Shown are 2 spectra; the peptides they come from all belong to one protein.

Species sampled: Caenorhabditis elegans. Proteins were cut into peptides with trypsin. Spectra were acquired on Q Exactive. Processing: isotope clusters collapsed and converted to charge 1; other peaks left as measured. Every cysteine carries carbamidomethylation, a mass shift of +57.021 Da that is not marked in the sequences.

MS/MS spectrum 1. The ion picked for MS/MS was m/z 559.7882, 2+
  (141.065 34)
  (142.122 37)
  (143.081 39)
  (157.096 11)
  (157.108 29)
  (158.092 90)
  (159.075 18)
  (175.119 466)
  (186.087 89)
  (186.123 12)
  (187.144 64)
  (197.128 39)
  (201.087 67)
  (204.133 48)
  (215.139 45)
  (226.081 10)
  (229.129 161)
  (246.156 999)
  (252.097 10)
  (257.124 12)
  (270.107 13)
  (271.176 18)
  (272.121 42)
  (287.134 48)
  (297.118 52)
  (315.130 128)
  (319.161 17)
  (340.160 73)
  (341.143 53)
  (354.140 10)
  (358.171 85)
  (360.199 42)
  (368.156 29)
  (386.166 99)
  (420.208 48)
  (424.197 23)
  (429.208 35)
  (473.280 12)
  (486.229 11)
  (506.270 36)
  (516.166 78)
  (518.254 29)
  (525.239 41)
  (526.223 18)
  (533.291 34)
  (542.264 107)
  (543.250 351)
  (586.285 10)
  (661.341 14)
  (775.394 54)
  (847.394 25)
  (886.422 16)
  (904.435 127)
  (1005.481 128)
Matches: {"ITENQLTDGK": "99%"}
Fragment ions: 204.133 (y2); 319.161 (y3); 420.208 (y4); 533.291 (y5); 775.394 (y7); 904.435 (y8); 1005.481 (y9); 215.139 (b2); 586.285 (b5); 186.123 (y2-H2O); 886.422 (y8-H2O); 197.128 (b2-H2O); 187.144 (a2)

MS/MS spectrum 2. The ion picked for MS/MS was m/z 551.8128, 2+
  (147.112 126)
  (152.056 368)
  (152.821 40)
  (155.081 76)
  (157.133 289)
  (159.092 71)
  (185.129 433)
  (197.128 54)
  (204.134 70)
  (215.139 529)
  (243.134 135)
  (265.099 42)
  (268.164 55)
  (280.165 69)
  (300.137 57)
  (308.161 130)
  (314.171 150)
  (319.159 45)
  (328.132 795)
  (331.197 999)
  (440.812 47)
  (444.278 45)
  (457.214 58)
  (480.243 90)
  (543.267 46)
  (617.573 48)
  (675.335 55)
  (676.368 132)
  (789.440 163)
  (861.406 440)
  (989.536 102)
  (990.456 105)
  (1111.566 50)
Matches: {"IAELTMIPSK": "99%"}
Fragment ions: 147.112 (y1); 331.197 (y3); 444.278 (y4); 676.368 (y6); 789.440 (y7); 989.536 (y9); 185.129 (b2); 314.171 (b3); 157.133 (a2); 197.128 (internal LT-H2O); 215.139 (internal LT); 243.134 (internal EL)

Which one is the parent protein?
rRNA biogenesis protein RRP5 (let-716, Q18038).